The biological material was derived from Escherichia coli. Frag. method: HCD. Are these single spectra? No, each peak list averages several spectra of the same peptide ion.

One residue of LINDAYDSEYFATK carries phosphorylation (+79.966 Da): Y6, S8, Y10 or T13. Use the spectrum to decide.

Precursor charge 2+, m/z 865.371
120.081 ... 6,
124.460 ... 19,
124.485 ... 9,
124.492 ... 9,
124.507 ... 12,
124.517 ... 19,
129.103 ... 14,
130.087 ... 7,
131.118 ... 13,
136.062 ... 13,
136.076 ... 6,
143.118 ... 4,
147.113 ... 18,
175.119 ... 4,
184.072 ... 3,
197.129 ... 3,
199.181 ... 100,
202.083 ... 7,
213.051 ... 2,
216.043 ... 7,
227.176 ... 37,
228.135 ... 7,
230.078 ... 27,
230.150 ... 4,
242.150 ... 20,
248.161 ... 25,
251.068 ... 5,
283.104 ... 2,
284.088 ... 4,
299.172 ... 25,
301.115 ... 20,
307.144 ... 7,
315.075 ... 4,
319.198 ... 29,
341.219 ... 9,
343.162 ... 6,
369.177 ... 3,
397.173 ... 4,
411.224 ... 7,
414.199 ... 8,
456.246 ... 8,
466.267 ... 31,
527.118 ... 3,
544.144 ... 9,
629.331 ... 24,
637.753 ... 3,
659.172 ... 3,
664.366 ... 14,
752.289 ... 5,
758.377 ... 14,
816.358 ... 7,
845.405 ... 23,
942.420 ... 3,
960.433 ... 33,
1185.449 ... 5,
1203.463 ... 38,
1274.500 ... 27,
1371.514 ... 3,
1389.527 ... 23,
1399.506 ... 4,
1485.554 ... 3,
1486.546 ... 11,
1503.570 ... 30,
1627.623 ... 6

Y6, not S8, is consistent with y(7) at 845.405 and y(8) at 960.433. Localization to Y6 is in line with y(5) at 629.331, y(7) at 845.405 and y(8) at 960.433; localization to Y10 is not. Ion(s) y(3) at 319.198, y(4) at 466.267 and y(8) at 960.433: match for Y6, no match for T13. It sits on Y6: LINDAY[Phospho]DSEYFATK.

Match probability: 99%
Fragment annotation:
- 120.08: imm(F)
- 129.10: y(1)-H2O
- 130.09: y(1)-NH3
- 136.08: imm(Y)
- 147.11: y(1)
- 199.18: a(2)
- 202.08: internal ND-CO
- 216.04: imm(Y(ph))
- 227.18: b(2)
- 228.14: internal IN
- 230.08: internal ND
- 230.15: y(2)-H2O
- 248.16: y(2)
- 301.12: internal NDA
- 315.08: internal AY[Phospho]
- 319.20: y(3)
- 341.22: b(3)
- 343.16: internal IND
- 414.20: y(7)-H2O 2+
- 456.25: b(4)
- 466.27: y(4)
- 544.14: internal NDAY[Phospho]
- 629.33: y(5)
- 637.75: y(10) 2+
- 752.29: y(12) 2+
- 758.38: y(6)
- 845.41: y(7)
- 942.42: y(8)-H2O
- 960.43: y(8)
- 1185.45: y(9)-H2O
- 1203.46: y(9)
- 1274.50: y(10)
- 1371.51: y(11)-H2O
- 1389.53: y(11)
- 1485.55: y(12)-H2O
- 1486.55: y(12)-NH3
- 1503.57: y(12)